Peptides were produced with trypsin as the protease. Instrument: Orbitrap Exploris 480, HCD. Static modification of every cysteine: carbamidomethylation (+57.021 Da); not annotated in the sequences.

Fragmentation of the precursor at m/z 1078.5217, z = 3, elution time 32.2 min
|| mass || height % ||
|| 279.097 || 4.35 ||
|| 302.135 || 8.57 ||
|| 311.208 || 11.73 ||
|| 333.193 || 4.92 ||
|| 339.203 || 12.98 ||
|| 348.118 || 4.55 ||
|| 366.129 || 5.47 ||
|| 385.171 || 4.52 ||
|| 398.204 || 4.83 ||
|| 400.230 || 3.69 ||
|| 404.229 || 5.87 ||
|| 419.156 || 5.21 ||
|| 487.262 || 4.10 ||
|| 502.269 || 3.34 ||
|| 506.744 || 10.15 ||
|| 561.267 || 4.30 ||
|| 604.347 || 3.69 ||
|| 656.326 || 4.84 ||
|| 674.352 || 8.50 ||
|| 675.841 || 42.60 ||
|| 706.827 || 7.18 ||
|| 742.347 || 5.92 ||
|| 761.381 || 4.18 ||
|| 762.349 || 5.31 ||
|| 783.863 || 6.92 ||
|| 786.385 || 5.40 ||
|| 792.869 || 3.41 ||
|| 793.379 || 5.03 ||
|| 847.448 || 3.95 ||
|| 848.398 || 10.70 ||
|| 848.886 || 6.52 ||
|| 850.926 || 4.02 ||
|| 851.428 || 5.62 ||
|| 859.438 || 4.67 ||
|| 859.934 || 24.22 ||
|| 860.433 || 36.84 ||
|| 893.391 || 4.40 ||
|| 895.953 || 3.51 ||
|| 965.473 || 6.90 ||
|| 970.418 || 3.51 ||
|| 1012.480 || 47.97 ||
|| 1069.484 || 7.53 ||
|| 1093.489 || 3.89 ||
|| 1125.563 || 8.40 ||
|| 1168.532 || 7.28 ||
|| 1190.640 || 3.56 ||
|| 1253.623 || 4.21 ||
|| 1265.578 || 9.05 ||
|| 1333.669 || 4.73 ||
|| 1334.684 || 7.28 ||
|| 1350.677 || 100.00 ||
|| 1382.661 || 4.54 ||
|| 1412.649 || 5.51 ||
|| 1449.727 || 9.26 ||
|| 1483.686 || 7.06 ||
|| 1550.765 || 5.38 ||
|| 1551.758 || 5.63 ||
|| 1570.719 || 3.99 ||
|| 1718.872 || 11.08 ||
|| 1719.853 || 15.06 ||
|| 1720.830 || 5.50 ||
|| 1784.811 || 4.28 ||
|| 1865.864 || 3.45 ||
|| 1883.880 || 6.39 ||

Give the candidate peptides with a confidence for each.
TAPGAYLSGFGNEFATEAVPGALPEGQNSPQR (near certain)

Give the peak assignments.
302.135 is int. ATE; 339.203 is int. PGAL; 398.204 is b5; 400.230 is y3; 487.262 is y4; 502.269 is int. PGAYL; 506.744 is y9^2; 561.267 is b6; 674.352 is b7; 675.841 is y13^2; 761.381 is b8; 786.385 is y7; 965.473 is b10; 1012.480 is y9; 1125.563 is y10; 1253.623 is y12; 1265.578 is b13; 1350.677 is y13; 1412.649 is b14; 1483.686 is b15; 1784.811 is b18; 1865.864 is b19-18; 1883.880 is b19
Probably co-isolated: YDSAPATDGSGTALGWTVAWK [z=2] - 279.097 is b2; 333.193 is y2; 366.129 is b3; 404.229 is y3; 604.347 is y5; 847.448 is y7